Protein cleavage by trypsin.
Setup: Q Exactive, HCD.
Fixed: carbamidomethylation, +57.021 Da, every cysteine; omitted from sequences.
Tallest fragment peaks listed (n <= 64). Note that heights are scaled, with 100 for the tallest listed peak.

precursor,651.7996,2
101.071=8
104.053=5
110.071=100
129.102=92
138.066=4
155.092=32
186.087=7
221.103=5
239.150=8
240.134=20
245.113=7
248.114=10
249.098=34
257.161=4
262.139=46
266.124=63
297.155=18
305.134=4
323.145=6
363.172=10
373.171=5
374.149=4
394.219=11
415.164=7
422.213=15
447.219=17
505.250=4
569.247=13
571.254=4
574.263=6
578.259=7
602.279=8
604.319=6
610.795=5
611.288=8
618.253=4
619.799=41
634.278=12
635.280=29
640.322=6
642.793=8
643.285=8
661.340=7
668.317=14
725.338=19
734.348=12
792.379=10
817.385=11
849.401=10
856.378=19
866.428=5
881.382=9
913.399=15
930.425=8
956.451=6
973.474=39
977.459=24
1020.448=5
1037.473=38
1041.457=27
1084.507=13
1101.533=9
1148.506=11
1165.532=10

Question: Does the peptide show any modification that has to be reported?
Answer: Yes, the peptide bears oxidation on M5.

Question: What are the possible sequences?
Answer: {"HQGVM(+15.99)VGMGQKD": "99%"}

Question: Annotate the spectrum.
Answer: 101.07 Q immonium, 104.05 M immonium, 110.07 H immonium, 186.09 int QG, 245.11 y2-NH3, 248.11 b2-H2O, 249.10 b2-NH3, 257.16 int QK, 262.14 y2, 266.12 b2, 305.13 b3-H2O, 323.15 b3, 363.17 b7 2+, 373.17 y3-NH3, 374.15 int GMGQ, 394.22 a4, 422.21 b4, 447.22 y4, 505.25 b5-CH4SO, 569.25 b5, 574.26 y11-H2O 2+, 578.26 y5, 604.32 b6-CH4SO, 618.25 y6-NH3, 619.80 precursor-CH4SO 2+, 635.28 y6, 640.32 a6, 642.79 precursor-H2O 2+, 643.29 precursor-NH3 2+, 661.34 b7-CH4SO, 668.32 b6, 725.34 b7, 734.35 y7, 792.38 b8-CH4SO, 817.39 y8-CH4SO, 849.40 b9-CH4SO, 856.38 b8, 881.38 y8, 913.40 b9, 973.47 y10-CH4SO, 977.46 b10-CH4SO, 1020.45 y10-NH3, 1037.47 y10, 1041.46 b10, 1101.53 y11-CH4SO, 1148.51 y11-NH3, 1165.53 y11